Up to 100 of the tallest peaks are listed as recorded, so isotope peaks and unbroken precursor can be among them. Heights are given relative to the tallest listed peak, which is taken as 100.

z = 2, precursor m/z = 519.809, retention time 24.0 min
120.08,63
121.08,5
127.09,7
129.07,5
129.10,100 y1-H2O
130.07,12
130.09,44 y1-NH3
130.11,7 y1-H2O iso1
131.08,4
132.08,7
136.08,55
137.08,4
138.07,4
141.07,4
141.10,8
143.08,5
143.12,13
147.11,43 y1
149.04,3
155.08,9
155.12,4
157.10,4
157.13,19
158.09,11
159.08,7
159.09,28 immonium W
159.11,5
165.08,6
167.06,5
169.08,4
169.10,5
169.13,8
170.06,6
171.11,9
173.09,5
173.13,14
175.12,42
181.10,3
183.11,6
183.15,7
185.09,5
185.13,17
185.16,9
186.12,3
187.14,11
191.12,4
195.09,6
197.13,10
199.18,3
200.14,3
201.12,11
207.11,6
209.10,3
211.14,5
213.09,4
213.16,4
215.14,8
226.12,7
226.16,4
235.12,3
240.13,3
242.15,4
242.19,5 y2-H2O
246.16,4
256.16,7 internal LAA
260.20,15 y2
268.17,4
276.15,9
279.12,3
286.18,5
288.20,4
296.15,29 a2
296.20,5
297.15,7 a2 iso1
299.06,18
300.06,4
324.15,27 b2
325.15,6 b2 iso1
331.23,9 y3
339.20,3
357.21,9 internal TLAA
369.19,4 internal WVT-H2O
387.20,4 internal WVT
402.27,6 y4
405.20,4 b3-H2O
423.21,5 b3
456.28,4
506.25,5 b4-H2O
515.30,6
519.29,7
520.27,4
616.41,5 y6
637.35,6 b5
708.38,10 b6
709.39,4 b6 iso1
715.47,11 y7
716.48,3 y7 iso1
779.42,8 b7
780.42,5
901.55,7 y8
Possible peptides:
* HWVTLAALK (0.99)
PTMs: none
Calculated mass: 1037.6022 Da
Residues whose order the peaks leave open: T4-L5

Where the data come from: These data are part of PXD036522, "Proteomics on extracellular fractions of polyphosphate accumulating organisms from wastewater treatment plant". Proteolysis: trypsin. Spectra were acquired by HCD fragmentation; the instrument was Q Exactive.